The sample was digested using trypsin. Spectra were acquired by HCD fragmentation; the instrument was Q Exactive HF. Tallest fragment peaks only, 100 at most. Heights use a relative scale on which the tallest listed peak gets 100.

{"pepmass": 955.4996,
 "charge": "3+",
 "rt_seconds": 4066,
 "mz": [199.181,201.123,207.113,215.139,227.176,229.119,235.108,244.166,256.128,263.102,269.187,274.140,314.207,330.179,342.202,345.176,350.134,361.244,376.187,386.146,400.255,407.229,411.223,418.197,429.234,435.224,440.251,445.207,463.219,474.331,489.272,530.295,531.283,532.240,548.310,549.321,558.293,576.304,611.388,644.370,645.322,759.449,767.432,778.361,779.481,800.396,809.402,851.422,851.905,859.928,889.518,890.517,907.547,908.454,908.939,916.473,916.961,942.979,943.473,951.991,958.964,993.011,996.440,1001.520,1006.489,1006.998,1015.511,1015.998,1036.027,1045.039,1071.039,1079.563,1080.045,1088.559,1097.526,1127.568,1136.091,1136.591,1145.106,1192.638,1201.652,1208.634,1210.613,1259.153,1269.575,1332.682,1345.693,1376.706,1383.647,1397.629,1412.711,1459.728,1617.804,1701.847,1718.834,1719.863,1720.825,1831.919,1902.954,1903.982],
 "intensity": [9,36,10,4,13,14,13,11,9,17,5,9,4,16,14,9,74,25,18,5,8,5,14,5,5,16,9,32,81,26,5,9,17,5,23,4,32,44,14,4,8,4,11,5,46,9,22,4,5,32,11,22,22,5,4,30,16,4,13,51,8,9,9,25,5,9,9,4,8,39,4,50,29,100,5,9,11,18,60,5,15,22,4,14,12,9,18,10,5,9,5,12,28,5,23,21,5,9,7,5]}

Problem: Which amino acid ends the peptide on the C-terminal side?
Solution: Lysine, symbol K.

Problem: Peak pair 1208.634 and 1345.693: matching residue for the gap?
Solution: Between the peaks lies a gap of 137.059, matching histidine (H), for which the residue mass is 137.059.

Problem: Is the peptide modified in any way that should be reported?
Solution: The answer is no.

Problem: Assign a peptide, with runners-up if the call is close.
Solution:
* ISFDLLSSVALTGTNHEGDQPAHLTLK, probability 99%

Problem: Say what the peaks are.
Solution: 199.181 internal-LL-CO, 201.123 b2, 207.113 internal-SF-CO, 215.139 internal-LT, 227.176 internal-LL, 229.119 internal-DL, 235.108 internal-SF, 256.128 internal-SSV-H2O, 263.102 internal-FD, 274.140 internal-SSV, 314.207 internal-LLS, 330.179 b3-H2O, 342.202 internal-DLL, 345.176 internal-SSVA, 350.134 internal-SFD, 361.244 y3, 376.187 internal-FDL, 429.234 internal-DLLS, 435.224 a4, 445.207 b4-H2O, 463.219 b4, 474.331 y4, 489.272 internal-FDLL, 531.283 y10-H2O(2+), 548.310 a5, 558.293 b5-H2O, 576.304 b5, 611.388 y5, 779.481 y7, 800.396 y15-H2O(2+), 809.402 y15(2+), 851.422 y16-NH3(2+), 859.928 y16(2+), 889.518 y8-H2O, 890.517 y8-NH3, 907.547 y8, 916.473 y17(2+), 942.979 y18-H2O(2+), 943.473 y18-NH3(2+), 951.991 y18(2+), 993.011 y19-NH3(2+), 1001.520 y19(2+), 1036.027 y20-H2O(2+), 1045.039 y20(2+), 1080.045 y21-NH3(2+), 1088.559 y21(2+), 1127.568 b22(2+), 1136.091 y22-H2O(2+), 1136.591 y22-NH3(2+), 1145.106 y22(2+), 1192.638 y23-H2O(2+), 1201.652 y23(2+), 1208.634 y11, 1259.153 y24(2+), 1332.682 y25(2+), 1345.693 y12, 1459.728 y13, 1617.804 y15, 1701.847 y16-NH3, 1718.834 y16, 1831.919 y17, 1902.954 y18

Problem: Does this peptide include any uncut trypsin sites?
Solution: It has none.

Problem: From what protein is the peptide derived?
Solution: Electron transfer flavoprotein-ubiquinone oxidoreductase (Etf-QO, Q7JWF1), residues 501 to 527.

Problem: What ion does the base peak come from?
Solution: That's y21(2+) at m/z 1088.559, in other words the last 21 residues (SSVALTGTNHEGDQPAHLTLK), charge 2+.

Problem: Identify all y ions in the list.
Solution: y3, y4, y5, y7, y8, y11, y12, y13, y15, y16, y17, y18, y19, y20, y21, y22, y23, y24 and y25.